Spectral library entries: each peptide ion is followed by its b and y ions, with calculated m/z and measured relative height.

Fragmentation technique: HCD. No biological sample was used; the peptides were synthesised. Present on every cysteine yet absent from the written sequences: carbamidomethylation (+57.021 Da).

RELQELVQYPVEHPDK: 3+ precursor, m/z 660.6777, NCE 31
    (147.113,65%) y1
    (262.140,8%) y2
    (264.150,23%) b4^2
    (286.151,9%) b2
    (328.672,22%) b5^2
    (359.193,25%) y3
    (385.214,17%) b6^2
    (399.235,5%) b3
    (411.211,38%) y7^2
    (434.748,24%) b7^2
    (492.743,4%) y8^2
    (496.251,19%) y4
    (527.294,12%) b4
    (580.309,3%) b9^2
    (606.306,6%) y10^2
    (625.294,34%) y5
    (628.835,15%) b10^2
    (656.336,100%) b5
    (769.420,72%) b6
    (811.420,1%) b13^2
    (821.415,89%) y7
    (868.489,43%) b7
    (984.479,31%) y8
    (1112.537,13%) y9
    (1159.611,8%) b9
    (1211.605,1%) y10
    (1256.663,21%) b10

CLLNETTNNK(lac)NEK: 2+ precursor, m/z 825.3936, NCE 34
    (147.113,15%) y1
    (390.198,15%) y3
    (590.314,25%) y4
    (704.357,19%) y5
    (818.400,28%) y6
    (919.448,38%) y7
    (1020.496,61%) y8
    (1149.538,32%) y9
    (1263.581,100%) y10
    (1376.665,35%) y11

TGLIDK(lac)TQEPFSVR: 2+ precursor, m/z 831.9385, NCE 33
    (159.076,6%) b2
    (175.119,100%) y1
    (272.160,36%) b3
    (274.187,4%) y2
    (605.341,30%) y5
    (734.383,13%) y6
    (801.435,12%) b7
    (862.442,15%) y7
    (963.489,37%) y8
    (1163.605,18%) y9
    (1278.632,40%) y10
    (1391.717,15%) y11

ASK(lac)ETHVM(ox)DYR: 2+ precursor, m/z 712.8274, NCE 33
    (159.076,1%) b2
    (175.119,7%) y1
    (338.182,100%) y2
    (359.193,6%) b3
    (413.209,1%) b7^2
    (418.690,3%) y6^2
    (453.209,4%) y3
    (469.213,4%) y7^2
    (488.235,4%) b4
    (533.735,1%) y8^2
    (589.283,2%) b5
    (600.245,11%) y4
    (633.793,7%) y9^2
    (677.309,7%) y10^2
    (699.313,10%) y5
    (726.342,10%) b6
    (825.410,10%) b7
    (836.372,11%) y6
    (937.420,13%) y7
    (972.445,2%) b8
    (1066.462,10%) y8
    (1087.472,15%) b9
    (1250.536,1%) b10
    (1266.578,1%) y9

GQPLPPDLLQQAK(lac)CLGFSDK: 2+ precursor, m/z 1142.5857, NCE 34
    (147.113,15%) y1
    (186.087,100%) b2
    (262.140,8%) y2
    (283.140,57%) b3
    (349.172,21%) y3
    (396.224,7%) b4
    (496.240,8%) y4
    (553.262,26%) y5
    (666.346,8%) y6

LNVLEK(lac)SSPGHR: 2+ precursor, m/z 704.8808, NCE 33
    (175.119,26%) y1
    (228.134,100%) b2
    (312.178,4%) y2
    (327.203,54%) b3
    (369.199,2%) y3
    (420.720,4%) y7^2
    (440.287,10%) b4
    (466.252,34%) y4
    (485.241,3%) y8^2
    (541.783,9%) y9^2
    (553.284,29%) y5
    (569.329,2%) b5
    (591.317,6%) y10^2
    (640.316,67%) y6
    (648.339,3%) y11^2
    (840.432,59%) y7
    (856.477,8%) b7
    (969.475,92%) y8
    (1082.559,84%) y9
    (1181.627,21%) y10